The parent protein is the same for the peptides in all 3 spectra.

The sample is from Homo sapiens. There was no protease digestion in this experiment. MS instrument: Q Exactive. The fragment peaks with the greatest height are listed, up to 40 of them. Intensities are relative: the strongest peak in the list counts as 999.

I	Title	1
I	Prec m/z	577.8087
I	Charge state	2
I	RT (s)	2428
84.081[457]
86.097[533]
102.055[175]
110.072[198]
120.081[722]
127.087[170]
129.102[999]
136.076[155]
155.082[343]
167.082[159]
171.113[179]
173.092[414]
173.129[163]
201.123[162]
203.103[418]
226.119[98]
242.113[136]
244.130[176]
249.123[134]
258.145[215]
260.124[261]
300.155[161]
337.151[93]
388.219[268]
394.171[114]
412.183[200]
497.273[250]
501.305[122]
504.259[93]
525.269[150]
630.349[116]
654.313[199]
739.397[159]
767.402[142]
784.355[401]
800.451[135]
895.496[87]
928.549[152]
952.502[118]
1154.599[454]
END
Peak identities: {"y2": 203.103, "y3": 260.124, "y4": 388.219, "y5": 501.305, "y6": 630.349, "y8": 800.451, "y9": 928.549, "b4": 412.183, "b5": 525.269, "b6": 654.313, "b7": 767.402, "b8": 895.496, "b9": 952.502, "y3-H2O": 242.113, "b3-H2O": 337.151, "b4-H2O": 394.171, "a5": 497.273, "a7": 739.397, "GIE internal": 300.155, "imm K-NH3": 84.081, "imm L/I": 86.097, "imm E": 102.055}
Candidate: [-17.0265]-QDKGIEIKGPS
Assignment confidence: almost certain
Alternatives: none found

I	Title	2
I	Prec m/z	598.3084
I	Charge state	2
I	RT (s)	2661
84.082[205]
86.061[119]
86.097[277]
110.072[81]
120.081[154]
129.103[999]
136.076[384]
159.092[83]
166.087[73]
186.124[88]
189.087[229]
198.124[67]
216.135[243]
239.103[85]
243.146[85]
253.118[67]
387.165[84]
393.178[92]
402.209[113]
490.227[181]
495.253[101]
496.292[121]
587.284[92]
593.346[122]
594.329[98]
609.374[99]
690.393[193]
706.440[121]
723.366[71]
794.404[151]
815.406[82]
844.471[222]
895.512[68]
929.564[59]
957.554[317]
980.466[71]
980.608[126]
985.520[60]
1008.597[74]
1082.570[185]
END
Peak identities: {"y1": 166.087, "y2": 253.118, "y5": 495.253, "y6": 594.329, "y7": 723.366, "y8": 794.404, "b2": 216.135, "b3": 402.209, "b8": 815.406, "b2-H2O": 198.124, "GGK internal": 243.146, "WAE internal": 387.165, "imm K-NH3": 84.082, "imm F": 120.081, "imm W": 159.092}
Candidate: SKWAEVGGKSF
Assignment confidence: almost certain
Alternatives: none found

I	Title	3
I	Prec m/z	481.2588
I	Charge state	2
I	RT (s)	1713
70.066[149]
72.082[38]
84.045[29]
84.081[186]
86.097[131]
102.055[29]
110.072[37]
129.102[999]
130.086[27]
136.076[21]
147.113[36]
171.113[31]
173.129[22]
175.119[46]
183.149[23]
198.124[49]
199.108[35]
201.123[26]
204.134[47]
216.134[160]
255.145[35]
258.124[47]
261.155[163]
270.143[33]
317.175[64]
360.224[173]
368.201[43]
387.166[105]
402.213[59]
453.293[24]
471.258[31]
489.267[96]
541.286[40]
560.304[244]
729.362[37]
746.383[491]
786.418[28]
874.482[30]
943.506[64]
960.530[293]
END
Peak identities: {"y1": 147.113, "y2": 204.134, "y3": 261.155, "y4": 360.224, "y5": 489.267, "y6": 560.304, "y7": 746.383, "y8": 874.482, "b2": 216.134, "b3": 402.213, "y1-H2O": 129.102, "y1-NH3": 130.086, "y5-H2O": 471.258, "y7-NH3": 729.362, "b2-H2O": 198.124, "b2-NH3": 199.108, "WA internal": 258.124, "WAE internal": 387.166, "imm V": 72.082, "imm E-H2O": 84.045, "imm K-NH3": 84.081, "imm E": 102.055}
Candidate: SKWAEVGGK
Assignment confidence: almost certain
Alternatives: none found

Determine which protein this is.
Dentin sialophosphoprotein (DSPP, Q9NZW4).

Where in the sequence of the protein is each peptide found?
SKWAEVGGK (83-91), SKWAEVGGKSF (83-93), QDKGIEIKGPS (372-382).

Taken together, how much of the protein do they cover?
Coverage = 22/1301 residues = 2%.